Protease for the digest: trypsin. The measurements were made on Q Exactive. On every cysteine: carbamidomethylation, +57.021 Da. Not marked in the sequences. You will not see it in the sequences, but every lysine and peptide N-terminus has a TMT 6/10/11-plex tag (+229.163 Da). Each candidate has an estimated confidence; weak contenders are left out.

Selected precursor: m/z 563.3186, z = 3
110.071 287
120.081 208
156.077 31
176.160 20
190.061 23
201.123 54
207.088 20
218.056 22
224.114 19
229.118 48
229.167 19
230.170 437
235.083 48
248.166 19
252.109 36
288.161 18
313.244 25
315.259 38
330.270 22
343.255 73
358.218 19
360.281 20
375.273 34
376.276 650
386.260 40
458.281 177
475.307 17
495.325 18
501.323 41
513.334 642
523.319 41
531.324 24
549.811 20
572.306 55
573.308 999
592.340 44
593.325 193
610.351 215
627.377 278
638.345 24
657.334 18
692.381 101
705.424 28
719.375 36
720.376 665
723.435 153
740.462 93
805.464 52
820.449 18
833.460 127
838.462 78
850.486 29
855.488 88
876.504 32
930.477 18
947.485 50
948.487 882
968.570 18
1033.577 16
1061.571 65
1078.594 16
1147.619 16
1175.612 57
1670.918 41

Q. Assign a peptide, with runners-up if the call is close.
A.
  LDDFLDLNHK	very high

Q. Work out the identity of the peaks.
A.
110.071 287 immonium H
120.081 208 immonium F
156.077 31 ?
176.160 20 ?
190.061 23 ?
201.123 54 int. LD-CO
207.088 20 ?
218.056 22 ?
224.114 19 int. NH-CO
229.118 48 int. LD
229.167 19 ?
230.170 437 whole tag
235.083 48 ?
248.166 19 ?
252.109 36 int. NH
288.161 18 ?
313.244 25 ?
315.259 38 a1
330.270 22 ?
343.255 73 b1
358.218 19 ?
360.281 20 ?
375.273 34 ?
376.276 650 y1
386.260 40 ?
458.281 177 b2
475.307 17 ?
495.325 18 y2-H2O
501.323 41 ?
513.334 642 y2
523.319 41 ?
531.324 24 ?
549.811 20 y7-NH3²⁺
572.306 55 ?
573.308 999 b3
592.340 44 ?
593.325 193 ?
610.351 215 y3-NH3
627.377 278 y3
638.345 24 ?
657.334 18 ?
692.381 101 a4
705.424 28 ?
719.375 36 ?
720.376 665 b4
723.435 153 y4-NH3
740.462 93 y4
805.464 52 a5
820.449 18 ?
833.460 127 b5
838.462 78 y5-NH3
850.486 29 ?
855.488 88 y5
876.504 32 ?
930.477 18 b6-H2O
947.485 50 ?
948.487 882 b6
968.570 18 y6
1033.577 16 a7
1061.571 65 b7
1078.594 16 ?
1147.619 16 a8
1175.612 57 b8
1670.918 41 ?

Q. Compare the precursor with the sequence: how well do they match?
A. m/z calculated: 563.3188. Resulting error: -0.4 ppm.

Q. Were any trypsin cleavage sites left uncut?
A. There are none.